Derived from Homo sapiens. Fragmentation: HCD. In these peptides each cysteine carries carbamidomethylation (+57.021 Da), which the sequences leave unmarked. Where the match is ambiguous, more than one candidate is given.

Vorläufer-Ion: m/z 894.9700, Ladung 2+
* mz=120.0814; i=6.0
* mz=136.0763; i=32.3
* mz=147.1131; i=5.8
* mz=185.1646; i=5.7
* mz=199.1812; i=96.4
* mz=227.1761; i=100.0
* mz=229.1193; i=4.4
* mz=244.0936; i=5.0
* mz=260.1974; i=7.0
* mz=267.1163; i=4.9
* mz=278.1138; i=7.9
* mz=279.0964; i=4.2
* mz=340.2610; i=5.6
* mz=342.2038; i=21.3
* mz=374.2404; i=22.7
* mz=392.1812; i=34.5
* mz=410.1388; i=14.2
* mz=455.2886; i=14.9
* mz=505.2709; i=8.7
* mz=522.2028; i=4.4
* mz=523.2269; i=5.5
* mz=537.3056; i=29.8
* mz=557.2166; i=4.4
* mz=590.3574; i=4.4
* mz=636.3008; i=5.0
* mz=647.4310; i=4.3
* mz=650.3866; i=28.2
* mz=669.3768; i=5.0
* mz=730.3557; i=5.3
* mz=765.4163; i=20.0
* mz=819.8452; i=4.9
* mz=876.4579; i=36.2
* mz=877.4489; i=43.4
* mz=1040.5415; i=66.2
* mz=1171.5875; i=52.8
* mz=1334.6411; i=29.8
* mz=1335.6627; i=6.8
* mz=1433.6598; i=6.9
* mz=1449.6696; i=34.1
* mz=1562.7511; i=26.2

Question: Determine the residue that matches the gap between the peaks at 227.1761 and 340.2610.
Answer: A gap of 113.0849 fits leucine or isoleucine (L/I), residue mass 113.0841.

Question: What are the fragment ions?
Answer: [(147.1131, "y1"), (260.1974, "y2"), (374.2404, "y3"), (537.3056, "y4"), (650.3866, "y5"), (765.4163, "y6"), (1040.5415, "y8"), (1171.5875, "y9"), (1334.6411, "y10"), (1449.6696, "y11"), (1562.7511, "y12"), (227.1761, "b2"), (340.2610, "b3"), (455.2886, "b4"), (876.4579, "y7-NH3"), (199.1812, "a2"), (229.1193, "LD internal"), (244.0936, "QD internal"), (278.1138, "YN internal"), (279.0964, "DY internal"), (342.2038, "LLD internal"), (392.1812, "LDY internal"), (410.1388, "DYM internal"), (522.2028, "MFQD internal"), (523.2269, "LDYM internal"), (120.0814, "immonium F"), (136.0763, "immonium Y")]

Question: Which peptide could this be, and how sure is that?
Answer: ILLDYMFQDLYNLK
ID confidence: confident
Other candidates: none

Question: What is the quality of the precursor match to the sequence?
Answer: The error is +4.8 ppm relative to the theoretical m/z of 894.9657.

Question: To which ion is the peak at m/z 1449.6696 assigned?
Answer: You are looking at y11 at m/z 1449.6696, which corresponds to the last 11 residues (DYMFQDLYNLK), charge 1+.

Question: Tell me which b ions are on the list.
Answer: b2, b3 and b4.